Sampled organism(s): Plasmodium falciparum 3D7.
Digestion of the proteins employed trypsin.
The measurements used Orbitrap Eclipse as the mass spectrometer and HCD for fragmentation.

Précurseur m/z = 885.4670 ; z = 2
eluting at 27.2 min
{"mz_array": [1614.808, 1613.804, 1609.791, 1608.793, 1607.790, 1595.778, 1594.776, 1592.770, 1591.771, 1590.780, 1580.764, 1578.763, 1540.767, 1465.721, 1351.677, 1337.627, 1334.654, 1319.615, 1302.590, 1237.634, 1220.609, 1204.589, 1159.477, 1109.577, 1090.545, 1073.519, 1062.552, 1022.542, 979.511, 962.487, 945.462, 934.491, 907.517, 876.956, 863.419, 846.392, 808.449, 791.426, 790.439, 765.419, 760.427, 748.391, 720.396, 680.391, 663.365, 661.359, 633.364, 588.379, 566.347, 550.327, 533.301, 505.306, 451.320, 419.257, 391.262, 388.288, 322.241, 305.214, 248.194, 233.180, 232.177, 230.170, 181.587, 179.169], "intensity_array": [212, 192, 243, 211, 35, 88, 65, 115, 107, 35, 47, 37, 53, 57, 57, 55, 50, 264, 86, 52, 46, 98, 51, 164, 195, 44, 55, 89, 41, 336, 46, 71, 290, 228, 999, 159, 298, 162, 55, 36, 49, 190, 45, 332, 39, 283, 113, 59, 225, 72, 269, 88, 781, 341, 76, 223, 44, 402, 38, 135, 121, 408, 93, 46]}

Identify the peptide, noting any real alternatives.
(+304.21)-NNQSDVQNDK(+304.21)
Confidence in the match: 0.99

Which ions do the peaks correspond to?
cleaved tag (305.21); a1 (391.26); b1 (419.26); y1 (451.32); a2 (505.31); b2 (533.30); y2 (566.35); a3 (633.36); b3 (661.36); y3-NH3 (663.37); y3 (680.39); a4 (720.40); b4 (748.39); y4-H2O (790.44); y4-NH3 (791.43); y4 (808.45); b5-NH3 (846.39); b5 (863.42); parent-NH3(2+) (876.96); y5 (907.52); a6 (934.49); b6-NH3 (945.46); b6 (962.49); y6 (1022.54); a7 (1062.55); b7-NH3 (1073.52); b7 (1090.55); y7 (1109.58); b8 (1204.59); y8-NH3 (1220.61); y8 (1237.63); b9-NH3 (1302.59); b9 (1319.62); y9-NH3 (1334.65); y9 (1351.68)

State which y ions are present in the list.
y1, y2, y3, y4, y5, y6, y7, y8 and y9.

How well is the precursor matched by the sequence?
The m/z should be 885.4673 in theory, so the error is -0.4 ppm.

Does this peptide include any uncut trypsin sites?
None.

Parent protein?
histone acetyltransferase (PF3D7_0416400, C0H4A7), residues 757 to 766.